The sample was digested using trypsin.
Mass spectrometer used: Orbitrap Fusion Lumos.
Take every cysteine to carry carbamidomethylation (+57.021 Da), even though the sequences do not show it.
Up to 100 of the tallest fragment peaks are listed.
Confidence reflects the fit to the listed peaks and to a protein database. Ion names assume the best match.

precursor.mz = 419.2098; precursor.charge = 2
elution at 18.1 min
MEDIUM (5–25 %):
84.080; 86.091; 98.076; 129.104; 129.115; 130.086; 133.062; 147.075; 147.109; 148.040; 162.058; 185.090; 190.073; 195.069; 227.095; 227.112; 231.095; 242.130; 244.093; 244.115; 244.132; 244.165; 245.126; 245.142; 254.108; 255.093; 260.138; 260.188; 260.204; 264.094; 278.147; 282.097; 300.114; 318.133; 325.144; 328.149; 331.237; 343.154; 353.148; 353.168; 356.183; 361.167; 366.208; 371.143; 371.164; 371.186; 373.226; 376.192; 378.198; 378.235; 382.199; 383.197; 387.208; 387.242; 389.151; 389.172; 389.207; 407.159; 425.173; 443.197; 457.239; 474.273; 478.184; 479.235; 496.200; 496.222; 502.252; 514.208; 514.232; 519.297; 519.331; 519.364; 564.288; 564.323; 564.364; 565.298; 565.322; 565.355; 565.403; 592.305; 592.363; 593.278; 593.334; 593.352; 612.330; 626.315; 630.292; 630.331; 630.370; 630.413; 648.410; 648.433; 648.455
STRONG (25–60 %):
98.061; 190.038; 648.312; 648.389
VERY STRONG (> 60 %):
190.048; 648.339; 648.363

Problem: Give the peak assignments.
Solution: y(6) 648.36; b(1) 190.05; y(1) 147.11; parent-CH4SO^2+ 387.21; internal ETS-H2O 300.11; y(1)-NH3 130.09; y(3) 331.24; y(2) 260.20; y(6)-H2O 630.33; y(5) 519.30; b(2)-CH4SO 255.09; imm. K-NH3 84.08; y(1)-H2O 129.10; internal ETS 318.13; a(1) 162.06; b(5)-CH4SO 514.21

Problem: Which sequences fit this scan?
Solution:
#1 (+42.01)-M(+15.99)ETSALK: confident